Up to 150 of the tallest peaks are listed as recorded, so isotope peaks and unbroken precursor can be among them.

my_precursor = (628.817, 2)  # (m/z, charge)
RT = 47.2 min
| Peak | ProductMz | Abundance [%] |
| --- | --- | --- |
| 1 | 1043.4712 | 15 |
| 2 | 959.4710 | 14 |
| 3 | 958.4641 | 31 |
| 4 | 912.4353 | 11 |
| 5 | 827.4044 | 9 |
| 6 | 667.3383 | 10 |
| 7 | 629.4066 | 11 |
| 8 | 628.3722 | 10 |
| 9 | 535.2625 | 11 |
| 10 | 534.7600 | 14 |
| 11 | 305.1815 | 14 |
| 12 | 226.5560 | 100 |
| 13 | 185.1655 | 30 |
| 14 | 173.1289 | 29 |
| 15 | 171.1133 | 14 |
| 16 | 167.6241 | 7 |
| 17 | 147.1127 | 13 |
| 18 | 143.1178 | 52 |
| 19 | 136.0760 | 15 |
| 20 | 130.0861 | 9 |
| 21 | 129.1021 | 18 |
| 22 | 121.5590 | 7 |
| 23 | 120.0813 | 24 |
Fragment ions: imm F = 120.08; y1-H2O = 129.10; y1-NH3 = 130.09; a2 = 143.12; y1 = 147.11; b2 = 171.11; y3 = 305.18; y10-H2O++ = 534.76; y10-H2O++ iso1 = 535.26; y6 = 667.34; y9 = 958.46; y9 iso1 = 959.47
Leading candidate: GLQGSFNTFSAK [good, 90%]
Modifications: none | Formula: C56H85N15O18 | Monoisotopic mass: 1255.6197 Da | Backbone bonds with an ion: 5 of 11 | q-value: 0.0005 | Source protein: Transmembrane protein 135 N-terminal domain-containing protein (FOMPIDRAFT_1060174, S8FRF3) | Location: 264-275 | Observed mass: 1255.619 Da | Order not shown by the fragments: G1-L2, G4-F6, N7-F9, S10-A11

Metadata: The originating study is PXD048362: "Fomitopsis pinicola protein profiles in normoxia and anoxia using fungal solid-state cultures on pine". The sample originates from Fomitopsis pinicola. Protein digestion was performed with trypsin. The instrument used was Orbitrap Exploris 480.